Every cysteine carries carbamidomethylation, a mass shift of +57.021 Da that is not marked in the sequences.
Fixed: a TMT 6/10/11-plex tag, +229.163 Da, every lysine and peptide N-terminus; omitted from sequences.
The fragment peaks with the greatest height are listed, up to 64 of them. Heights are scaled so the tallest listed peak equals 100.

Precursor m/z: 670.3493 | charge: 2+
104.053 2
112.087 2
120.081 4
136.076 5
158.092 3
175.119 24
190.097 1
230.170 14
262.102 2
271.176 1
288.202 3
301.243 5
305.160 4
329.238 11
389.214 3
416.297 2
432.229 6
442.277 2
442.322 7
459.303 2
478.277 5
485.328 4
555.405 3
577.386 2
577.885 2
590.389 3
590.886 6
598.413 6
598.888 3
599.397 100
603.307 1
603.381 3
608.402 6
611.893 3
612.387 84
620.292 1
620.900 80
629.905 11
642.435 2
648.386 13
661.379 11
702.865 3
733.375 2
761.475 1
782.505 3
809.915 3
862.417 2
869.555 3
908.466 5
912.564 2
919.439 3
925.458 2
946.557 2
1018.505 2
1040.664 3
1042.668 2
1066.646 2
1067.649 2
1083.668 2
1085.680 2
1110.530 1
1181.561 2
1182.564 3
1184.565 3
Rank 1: SDMGLEGVFR
Match confidence: strong, 90%
PTMs: only the fixed ones; Theoretical neutral mass: 1338.6805 Da; Explained intensity: 16%; Bond coverage: 8 of 9; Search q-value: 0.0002; Stretches of unproven order: S1-D2
Peaks accounted for: immonium M (104.053), immonium R-NH3 (112.087), immonium F (120.081), y1-NH3 (158.092), y1 (175.119), tag ion (230.170), y2-NH3 (305.160), y7++ (389.214), b2 (432.229), y4 (478.277), b4 (620.292), b5 (733.375), b6 (862.417), y8 (908.466), b7 (919.439), b8 (1018.505)

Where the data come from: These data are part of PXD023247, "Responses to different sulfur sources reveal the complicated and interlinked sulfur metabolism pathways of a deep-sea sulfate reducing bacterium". Sample source (organism): Oceanidesulfovibrio marinus. Experimental condition: run type: fraction series; strain: CS1; material: cells. Digestion of the proteins employed trypsin. Acquisition: HCD on Q Exactive Plus.